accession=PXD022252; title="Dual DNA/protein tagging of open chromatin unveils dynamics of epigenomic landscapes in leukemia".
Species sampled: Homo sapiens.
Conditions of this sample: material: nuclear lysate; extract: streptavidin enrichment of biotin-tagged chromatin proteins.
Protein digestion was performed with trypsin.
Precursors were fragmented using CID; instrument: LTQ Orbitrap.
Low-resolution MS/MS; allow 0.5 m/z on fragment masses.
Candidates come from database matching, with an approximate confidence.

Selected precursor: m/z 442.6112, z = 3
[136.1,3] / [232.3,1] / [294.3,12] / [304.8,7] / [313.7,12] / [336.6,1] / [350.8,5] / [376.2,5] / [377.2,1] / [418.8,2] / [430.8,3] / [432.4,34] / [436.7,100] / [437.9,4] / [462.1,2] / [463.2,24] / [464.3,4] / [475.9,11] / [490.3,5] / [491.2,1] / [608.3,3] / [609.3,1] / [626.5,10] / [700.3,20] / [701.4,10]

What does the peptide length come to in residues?
Length: 7 residues.

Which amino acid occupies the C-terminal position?
K = lysine.

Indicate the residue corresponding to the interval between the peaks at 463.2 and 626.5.
Taking the difference yields 163.3, in agreement with tyrosine (Y), residue mass 163.1.

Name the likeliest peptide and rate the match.
  (+229.16)-FIPLYSK(+229.16) - near certain, 99%

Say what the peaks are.
136.1 [Imm-Y], 294.3 [b3++], 313.7 [y3++], 350.8 [b4++], 376.2 [y1], 418.8 [y5++], 432.4 [b5++], 436.7 [precursor-H2O+++], 463.2 [y2], 464.3 [y2 13C], 475.9 [b6++], 490.3 [b2], 491.2 [b2 13C], 608.3 [y3-H2O], 609.3 [y3-H2O 13C], 626.5 [y3], 700.3 [b4], 701.4 [b4 13C]

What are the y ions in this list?
y1, y2, y3 and y5.

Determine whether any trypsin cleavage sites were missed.
There are none.

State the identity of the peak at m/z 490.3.
The peak at m/z 490.3 comes from b2, that is, the first 2 residues (FI), charge 1+.